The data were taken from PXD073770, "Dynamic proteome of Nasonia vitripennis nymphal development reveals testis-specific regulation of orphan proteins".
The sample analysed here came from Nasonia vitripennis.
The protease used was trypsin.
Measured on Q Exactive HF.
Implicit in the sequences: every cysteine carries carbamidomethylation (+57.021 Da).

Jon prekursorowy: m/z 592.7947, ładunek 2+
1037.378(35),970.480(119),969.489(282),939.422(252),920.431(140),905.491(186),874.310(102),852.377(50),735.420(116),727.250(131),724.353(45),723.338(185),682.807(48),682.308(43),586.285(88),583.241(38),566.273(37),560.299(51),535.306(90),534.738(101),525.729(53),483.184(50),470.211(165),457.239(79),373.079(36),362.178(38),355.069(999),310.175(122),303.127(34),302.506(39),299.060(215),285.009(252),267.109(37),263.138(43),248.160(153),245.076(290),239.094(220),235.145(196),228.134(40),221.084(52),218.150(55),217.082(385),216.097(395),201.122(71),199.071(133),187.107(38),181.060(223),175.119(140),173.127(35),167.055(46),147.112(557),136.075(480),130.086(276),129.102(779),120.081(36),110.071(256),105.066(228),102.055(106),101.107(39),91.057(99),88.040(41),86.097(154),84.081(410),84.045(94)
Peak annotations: 147.112 -> y1+ +K, 248.160 -> y2+ +T, 535.306 -> y5+ +TSV, 735.420 -> y7+ +SL, 969.489 -> y9+ +SM(ox), 216.097 -> b2+ +SQ, 303.127 -> b3+ +S, 129.102 -> y1-H2O+, 130.086 -> y1-NH3+, 905.491 -> y9-CH4SO+, 199.071 -> b2-NH3+, 84.045 -> Imm-Q-NH3, 84.081 -> Imm-K-NH3, 86.097 -> Imm-L/I, 101.107 -> Imm-K
Proposed sequence: SQSM(ox)SLTSVTK (99%)
Chemical formula: C47H85N13O20S
Share of listed intensity explained: 36%
Bond coverage: 6 of 10
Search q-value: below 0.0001
Source protein: Eukaryotic translation initiation factor 4 gamma 3-like (A0A7M6UG08)
Protein positions: 742-752
Protein's organism: Nasonia vitripennis
Observed mass: 1183.575 Da
Residues whose order the peaks leave open: S1-Q2, S5-L6, T7-V9
Further peaks fit a co-eluting peptide: DESEHEFYK [z=2] - 245.076 -> b2+, 310.175 -> y2+, 457.239 -> y3+, 586.285 -> y4+, 727.250 -> b6+, 939.422 -> y7+, 1037.378 -> b8+